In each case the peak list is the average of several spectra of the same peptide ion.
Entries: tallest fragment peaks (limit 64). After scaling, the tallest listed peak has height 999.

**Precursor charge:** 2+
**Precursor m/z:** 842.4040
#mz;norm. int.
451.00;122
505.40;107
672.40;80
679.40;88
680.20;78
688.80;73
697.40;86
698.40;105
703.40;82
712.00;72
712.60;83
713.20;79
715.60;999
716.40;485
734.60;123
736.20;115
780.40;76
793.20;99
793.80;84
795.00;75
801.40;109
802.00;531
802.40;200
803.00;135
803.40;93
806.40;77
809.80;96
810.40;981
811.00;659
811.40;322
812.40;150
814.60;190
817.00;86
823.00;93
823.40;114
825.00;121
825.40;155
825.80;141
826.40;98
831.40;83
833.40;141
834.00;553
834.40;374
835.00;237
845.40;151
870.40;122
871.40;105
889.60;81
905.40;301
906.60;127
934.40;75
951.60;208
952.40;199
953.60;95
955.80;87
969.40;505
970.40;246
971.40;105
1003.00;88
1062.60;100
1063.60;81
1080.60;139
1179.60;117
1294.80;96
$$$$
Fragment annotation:
m/z 505.40: y4
m/z 697.40: y6-H2O
m/z 698.40: y6-NH3
m/z 712.00: y12^2
m/z 715.60: y6
m/z 716.40: y6+i
m/z 814.60: y7
m/z 833.40: precursor-H2O^2
m/z 870.40: b7
m/z 934.40: y8-NH3
m/z 951.60: y8
m/z 969.40: b8
m/z 970.40: b8+i
m/z 1062.60: y9-H2O
m/z 1063.60: y9-H2O+i
m/z 1080.60: y9
m/z 1179.60: y10 or b10
Ranking:
#1 NM(+15.99)ENVEHVPLTQEK (99%)
Modified residues: oxidation on M2 | Molecular formula: C70H114N20O26S | Share of listed intensity explained: 32% | Protein match: Proteasome subunit beta type-1 (psmb1, Q6DRF3) | Order taken from the database: N1-M2, E3-V5, P9-L10, T11-K14

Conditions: The origin of the sample is Danio rerio. Fragmentation technique: CID. Fragments were measured at unit resolution, so match them within 0.5 m/z.